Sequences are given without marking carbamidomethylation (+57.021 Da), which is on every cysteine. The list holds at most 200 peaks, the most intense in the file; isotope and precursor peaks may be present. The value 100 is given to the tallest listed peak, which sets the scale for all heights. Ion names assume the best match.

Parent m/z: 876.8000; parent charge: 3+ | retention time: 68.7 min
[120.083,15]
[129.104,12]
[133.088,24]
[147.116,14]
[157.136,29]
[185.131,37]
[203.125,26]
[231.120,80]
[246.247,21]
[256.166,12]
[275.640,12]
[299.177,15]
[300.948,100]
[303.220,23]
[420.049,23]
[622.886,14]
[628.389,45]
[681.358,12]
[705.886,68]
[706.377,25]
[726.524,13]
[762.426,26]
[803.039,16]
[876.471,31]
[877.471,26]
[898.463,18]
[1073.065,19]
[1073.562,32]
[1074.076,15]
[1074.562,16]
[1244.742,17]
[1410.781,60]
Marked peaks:
m/z 147.116: y(1)+ +K
m/z 303.220: y(2)+ +R
m/z 628.389: y(5)+ +PLN(deam)
m/z 681.358: y(12)++
m/z 1073.065: y(19)++
m/z 185.131: b(2)+ +AL
m/z 256.166: b(3)+ +A
m/z 129.104: y(1)-H2O+
m/z 157.136: a(2)+
m/z 299.177: int(LAN)
m/z 120.083: imm(F)
m/z 1073.562: y(19)++ 13C
Sequences that fit:
* ALANNPDVLLMDEAFSALDPLN(deam)RK (probable)
Modifications: deamidation on N22
Precursor error: +19.6 ppm
Explained intensity: 29%
Cleavages seen: 7 of 23
Source protein: Quaternary amine transport ATP-binding protein (opuAA, A0A1D2KA31)
Order not shown by the fragments: A1-L2, P6-D12, E13-D19, P20-N22

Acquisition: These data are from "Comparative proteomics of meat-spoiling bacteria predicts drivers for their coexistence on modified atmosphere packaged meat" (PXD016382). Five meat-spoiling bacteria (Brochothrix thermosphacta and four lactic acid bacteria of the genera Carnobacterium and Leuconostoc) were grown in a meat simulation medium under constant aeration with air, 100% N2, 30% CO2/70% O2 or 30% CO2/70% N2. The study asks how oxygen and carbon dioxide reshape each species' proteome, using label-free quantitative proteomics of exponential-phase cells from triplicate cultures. Sample conditions: material: bacterial cells; medium: meat simulation medium; time: exponential growth phase. The digest was prepared with trypsin. The instrument was Q Exactive HF-X, and the fragmentation method was HCD.